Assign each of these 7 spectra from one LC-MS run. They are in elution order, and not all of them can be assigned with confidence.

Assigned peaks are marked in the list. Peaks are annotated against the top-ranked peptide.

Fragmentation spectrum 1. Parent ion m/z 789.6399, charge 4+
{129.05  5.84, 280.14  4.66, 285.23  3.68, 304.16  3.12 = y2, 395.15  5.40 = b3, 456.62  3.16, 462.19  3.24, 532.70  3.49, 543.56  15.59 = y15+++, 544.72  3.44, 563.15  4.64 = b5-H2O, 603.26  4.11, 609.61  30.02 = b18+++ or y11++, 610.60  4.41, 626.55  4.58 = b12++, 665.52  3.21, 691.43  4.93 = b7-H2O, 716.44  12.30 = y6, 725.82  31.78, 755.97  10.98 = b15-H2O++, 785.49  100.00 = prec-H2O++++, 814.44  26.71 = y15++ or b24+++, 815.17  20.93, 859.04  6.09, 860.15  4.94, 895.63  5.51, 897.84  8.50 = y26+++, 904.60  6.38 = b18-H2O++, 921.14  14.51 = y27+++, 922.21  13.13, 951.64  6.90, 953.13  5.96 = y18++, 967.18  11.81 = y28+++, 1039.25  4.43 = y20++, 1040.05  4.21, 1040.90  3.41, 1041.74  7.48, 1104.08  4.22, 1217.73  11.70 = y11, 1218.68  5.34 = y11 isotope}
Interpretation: EQHAN(+0.98)GALKEGDGGYPVTIPGPHLPVSEER (fair, 75%)

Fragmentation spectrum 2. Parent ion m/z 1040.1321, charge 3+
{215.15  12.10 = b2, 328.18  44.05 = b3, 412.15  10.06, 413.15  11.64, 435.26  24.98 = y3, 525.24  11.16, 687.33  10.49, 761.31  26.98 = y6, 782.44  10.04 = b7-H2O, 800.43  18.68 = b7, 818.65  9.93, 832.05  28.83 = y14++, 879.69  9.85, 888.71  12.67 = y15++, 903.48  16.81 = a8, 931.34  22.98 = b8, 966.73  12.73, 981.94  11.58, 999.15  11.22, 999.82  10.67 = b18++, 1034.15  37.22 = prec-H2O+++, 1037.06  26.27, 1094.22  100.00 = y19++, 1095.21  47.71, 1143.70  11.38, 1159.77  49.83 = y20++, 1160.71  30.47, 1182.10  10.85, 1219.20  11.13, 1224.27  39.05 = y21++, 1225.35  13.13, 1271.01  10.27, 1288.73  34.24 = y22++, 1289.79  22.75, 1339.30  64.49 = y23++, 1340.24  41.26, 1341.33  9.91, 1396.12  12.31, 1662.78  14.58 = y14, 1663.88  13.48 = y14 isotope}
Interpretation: VDIITEEMPENALPSDEDDKDPNDPYR picked at isotope +1 (fair, 65%); alternatively VDIITEEMPEN(+0.98)ALPSDEDDKDPNDPYR (speculative, 20%)

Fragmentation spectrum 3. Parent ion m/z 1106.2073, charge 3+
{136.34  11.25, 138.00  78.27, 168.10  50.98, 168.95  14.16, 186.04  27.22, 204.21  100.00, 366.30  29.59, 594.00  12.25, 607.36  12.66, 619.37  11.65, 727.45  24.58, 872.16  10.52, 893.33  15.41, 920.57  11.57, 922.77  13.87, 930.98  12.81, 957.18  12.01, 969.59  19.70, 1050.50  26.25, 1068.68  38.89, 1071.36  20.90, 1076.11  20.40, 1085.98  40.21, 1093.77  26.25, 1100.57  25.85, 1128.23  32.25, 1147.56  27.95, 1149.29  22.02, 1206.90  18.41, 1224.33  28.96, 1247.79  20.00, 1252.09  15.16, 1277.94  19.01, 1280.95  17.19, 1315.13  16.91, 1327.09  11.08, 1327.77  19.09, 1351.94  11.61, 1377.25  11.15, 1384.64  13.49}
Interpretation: none found

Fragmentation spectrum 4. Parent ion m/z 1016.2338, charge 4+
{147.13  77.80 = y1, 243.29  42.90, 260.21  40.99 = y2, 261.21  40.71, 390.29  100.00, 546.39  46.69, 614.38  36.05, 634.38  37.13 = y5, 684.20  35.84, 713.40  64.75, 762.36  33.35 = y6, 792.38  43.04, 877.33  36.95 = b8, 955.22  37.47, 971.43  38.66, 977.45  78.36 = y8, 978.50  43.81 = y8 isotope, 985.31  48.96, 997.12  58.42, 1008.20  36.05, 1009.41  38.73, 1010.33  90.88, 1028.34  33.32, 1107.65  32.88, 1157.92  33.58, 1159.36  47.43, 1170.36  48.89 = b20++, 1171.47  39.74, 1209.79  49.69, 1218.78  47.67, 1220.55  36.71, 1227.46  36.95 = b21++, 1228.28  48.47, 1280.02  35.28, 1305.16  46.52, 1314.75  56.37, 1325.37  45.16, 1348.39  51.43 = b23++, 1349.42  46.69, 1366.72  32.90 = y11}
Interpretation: MLNSNTESPYLMWNNSTRAELLEFLESQQENMIK picked at isotope +1 (good, 85%)

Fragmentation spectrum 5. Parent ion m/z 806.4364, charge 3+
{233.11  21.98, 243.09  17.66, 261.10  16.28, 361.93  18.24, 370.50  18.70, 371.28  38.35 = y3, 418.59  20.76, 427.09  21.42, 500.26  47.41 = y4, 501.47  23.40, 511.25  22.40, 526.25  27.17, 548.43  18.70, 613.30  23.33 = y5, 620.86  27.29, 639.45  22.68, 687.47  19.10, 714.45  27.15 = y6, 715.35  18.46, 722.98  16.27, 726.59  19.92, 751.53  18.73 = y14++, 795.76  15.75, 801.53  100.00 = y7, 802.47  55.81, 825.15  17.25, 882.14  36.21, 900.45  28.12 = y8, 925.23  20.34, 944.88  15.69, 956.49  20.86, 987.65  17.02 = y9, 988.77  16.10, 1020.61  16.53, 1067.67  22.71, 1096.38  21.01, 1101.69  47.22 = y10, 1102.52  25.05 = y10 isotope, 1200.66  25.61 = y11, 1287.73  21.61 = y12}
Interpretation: EM(+15.99)PSLEVITLSVNSVSTLEPVR picked at isotope +1 (good, 85%)

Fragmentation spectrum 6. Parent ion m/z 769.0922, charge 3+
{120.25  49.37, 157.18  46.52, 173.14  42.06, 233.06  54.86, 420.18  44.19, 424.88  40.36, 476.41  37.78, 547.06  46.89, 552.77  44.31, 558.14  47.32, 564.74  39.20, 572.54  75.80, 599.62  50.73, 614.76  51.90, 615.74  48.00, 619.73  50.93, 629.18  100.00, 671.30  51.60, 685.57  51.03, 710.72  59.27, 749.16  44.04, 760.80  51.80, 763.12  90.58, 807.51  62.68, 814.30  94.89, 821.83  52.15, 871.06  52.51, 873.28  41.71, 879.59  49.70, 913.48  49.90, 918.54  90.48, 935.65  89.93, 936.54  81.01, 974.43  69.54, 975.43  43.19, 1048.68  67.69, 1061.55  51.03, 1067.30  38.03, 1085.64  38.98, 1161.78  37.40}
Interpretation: unknown

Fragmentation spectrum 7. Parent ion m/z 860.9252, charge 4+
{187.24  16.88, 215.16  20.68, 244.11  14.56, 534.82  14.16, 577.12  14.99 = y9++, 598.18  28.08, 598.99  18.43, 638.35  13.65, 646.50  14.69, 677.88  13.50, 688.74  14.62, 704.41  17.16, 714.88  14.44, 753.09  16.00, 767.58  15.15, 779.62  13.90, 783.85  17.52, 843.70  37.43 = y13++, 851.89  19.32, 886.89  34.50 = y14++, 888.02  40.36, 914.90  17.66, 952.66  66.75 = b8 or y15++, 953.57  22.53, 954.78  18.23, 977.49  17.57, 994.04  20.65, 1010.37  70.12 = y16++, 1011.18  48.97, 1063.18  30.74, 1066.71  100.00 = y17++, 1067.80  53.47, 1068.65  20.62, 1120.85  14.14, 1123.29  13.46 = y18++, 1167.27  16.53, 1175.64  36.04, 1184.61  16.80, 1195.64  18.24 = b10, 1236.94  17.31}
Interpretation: FTYRGVDLDQLLDMSYEQLMQLYSARQR picked at isotope +1 (good, 90%)

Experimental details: Sample organism: Mus musculus. The study maps proteins that bind the glutamate receptor delta-1 (GluD1) at developing synapses, to explain how it organises inhibitory synapses. GluD1 was immunoprecipitated from synaptic membrane fractions of postnatal day 15 mouse brains in three independent replicates, each compared with a control pull-down using total rabbit IgG. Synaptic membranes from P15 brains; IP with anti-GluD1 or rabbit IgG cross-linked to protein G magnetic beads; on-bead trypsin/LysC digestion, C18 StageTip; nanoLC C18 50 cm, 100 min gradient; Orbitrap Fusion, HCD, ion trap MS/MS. The protease used was trypsin. Acquisition: HCD on Orbitrap Fusion Lumos. Low-resolution MS/MS; allow 0.5 m/z on fragment masses.